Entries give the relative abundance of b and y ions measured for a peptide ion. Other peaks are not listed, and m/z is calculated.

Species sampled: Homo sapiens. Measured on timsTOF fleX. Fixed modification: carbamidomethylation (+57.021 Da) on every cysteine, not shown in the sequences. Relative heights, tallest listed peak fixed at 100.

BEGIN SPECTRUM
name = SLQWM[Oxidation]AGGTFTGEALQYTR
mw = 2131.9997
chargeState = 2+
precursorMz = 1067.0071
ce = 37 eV
mass=439.230, height=88 "y(3)"
mass=662.297, height=55 "b(5)"
mass=680.373, height=70 "y(5)"
mass=733.334, height=86 "b(6)"
mass=790.355, height=66 "b(7)"
mass=847.377, height=100 "b(8)"
mass=937.474, height=51 "y(8)"
mass=1038.521, height=69 "y(9)"
mass=1185.590, height=40 "y(10)"
END SPECTRUM

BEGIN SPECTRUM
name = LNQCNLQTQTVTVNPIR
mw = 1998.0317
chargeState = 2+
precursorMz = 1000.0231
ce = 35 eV
mass=499.299, height=100 "y(4)"
mass=699.415, height=56 "y(6)"
mass=899.531, height=58 "y(8)"
mass=1128.637, height=34 "y(10)"
mass=1256.696, height=29 "y(11)"
mass=1300.631, height=16 "b(11)"
mass=1369.780, height=19 "y(12)"
mass=1500.748, height=17 "b(13)"
END SPECTRUM

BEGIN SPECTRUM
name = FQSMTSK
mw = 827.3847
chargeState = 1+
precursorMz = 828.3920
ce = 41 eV
mass=276.134, height=80 "b(2)"
mass=363.166, height=60 "b(3)"
mass=553.265, height=88 "y(5)"
mass=595.254, height=10 "b(5)"
mass=681.324, height=100 "y(6)"
END SPECTRUM

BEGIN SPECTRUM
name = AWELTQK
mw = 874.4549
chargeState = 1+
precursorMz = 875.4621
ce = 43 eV
mass=275.171, height=88 "y(2)"
mass=376.219, height=43 "y(3)"
mass=489.303, height=29 "y(4)"
mass=500.250, height=55 "b(4)"
mass=601.298, height=77 "b(5)"
mass=618.346, height=100 "y(5)"
mass=804.425, height=76 "y(6)"
END SPECTRUM

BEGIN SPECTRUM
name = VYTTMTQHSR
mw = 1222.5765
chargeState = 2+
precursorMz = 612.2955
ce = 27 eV
mass=399.210, height=100 "y(3)"
mass=465.234, height=62 "b(4)"
mass=628.316, height=72 "y(5)"
mass=697.323, height=26 "b(6)"
mass=759.357, height=56 "y(6)"
mass=860.404, height=60 "y(7)"
mass=961.452, height=78 "y(8)"
mass=962.440, height=23 "b(8)"
END SPECTRUM

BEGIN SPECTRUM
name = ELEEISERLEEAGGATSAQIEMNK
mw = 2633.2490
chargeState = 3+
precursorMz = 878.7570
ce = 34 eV
mass=243.134, height=33 "b(2)"
mass=261.156, height=35 "y(2)"
mass=372.177, height=25 "b(3)"
mass=392.196, height=74 "y(3)"
mass=493.743, height=38 "b(8) 2+"
mass=501.219, height=23 "b(4)"
mass=511.253, height=31 "y(9) 2+"
mass=521.239, height=44 "y(4)"
mass=546.771, height=26 "y(10) 2+"
mass=550.285, height=40 "b(9) 2+"
mass=575.282, height=32 "y(11) 2+"
mass=603.793, height=47 "y(12) 2+"
mass=614.303, height=44 "b(5)"
mass=614.806, height=39 "b(10) 2+"
mass=634.323, height=86 "y(5)"
mass=639.311, height=44 "y(13) 2+"
mass=679.328, height=45 "b(11) 2+"
mass=701.335, height=50 "b(6)"
mass=703.833, height=33 "y(14) 2+"
mass=714.846, height=61 "b(12) 2+"
mass=743.357, height=42 "b(13) 2+"
mass=762.381, height=67 "y(6)"
mass=771.868, height=50 "b(14) 2+"
mass=807.386, height=100 "b(15) 2+"
mass=824.896, height=24 "y(16) 2+"
mass=830.378, height=22 "b(7)"
mass=833.419, height=23 "y(7)"
mass=857.910, height=44 "b(16) 2+"
mass=901.426, height=28 "b(17) 2+"
mass=902.947, height=57 "y(17) 2+"
mass=920.451, height=58 "y(8)"
mass=936.945, height=23 "b(18) 2+"
mass=967.468, height=29 "y(18) 2+"
mass=986.479, height=19 "b(8)"
mass=1000.974, height=58 "b(19) 2+"
mass=1010.984, height=45 "y(19) 2+"
mass=1021.498, height=39 "y(9)"
mass=1057.516, height=28 "b(20) 2+"
mass=1067.526, height=42 "y(20) 2+"
mass=1092.535, height=13 "y(10)"
mass=1099.563, height=35 "b(9)"
mass=1122.037, height=19 "b(21) 2+"
mass=1132.047, height=21 "y(21) 2+"
mass=1149.557, height=25 "y(11)"
mass=1187.558, height=31 "b(22) 2+"
mass=1196.568, height=28 "y(22) 2+"
mass=1206.578, height=27 "y(12)"
mass=1228.606, height=23 "b(10)"
mass=1277.615, height=30 "y(13)"
mass=1357.648, height=14 "b(11)"
mass=1406.658, height=30 "y(14)"
mass=1428.685, height=18 "b(12)"
mass=1535.701, height=4 "y(15)"
END SPECTRUM

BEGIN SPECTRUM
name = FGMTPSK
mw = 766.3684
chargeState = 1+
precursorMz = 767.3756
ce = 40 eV
mass=331.198, height=100 "y(3)"
mass=336.138, height=31 "b(3)"
mass=432.245, height=55 "y(4)"
mass=437.185, height=22 "b(4)"
mass=534.238, height=17 "b(5)"
mass=563.286, height=84 "y(5)"
mass=620.307, height=39 "y(6)"
mass=621.270, height=41 "b(6)"
END SPECTRUM

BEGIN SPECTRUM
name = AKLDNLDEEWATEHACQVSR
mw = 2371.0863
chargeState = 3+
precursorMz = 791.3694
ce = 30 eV
mass=313.223, height=6 "b(3)"
mass=428.250, height=30 "b(4)"
mass=429.206, height=86 "y(7) 2+"
mass=649.309, height=53 "y(5)"
mass=672.809, height=100 "y(11) 2+"
mass=720.346, height=33 "y(6)"
mass=770.404, height=16 "b(7)"
mass=826.881, height=35 "b(14) 2+"
mass=857.405, height=39 "y(7)"
mass=859.365, height=39 "y(14) 2+"
mass=862.400, height=34 "b(15) 2+"
mass=986.447, height=38 "y(8)"
mass=1030.442, height=97 "y(17) 2+"
mass=1086.984, height=38 "y(18) 2+"
mass=1087.495, height=45 "y(9)"
mass=1285.606, height=14 "b(11)"
END SPECTRUM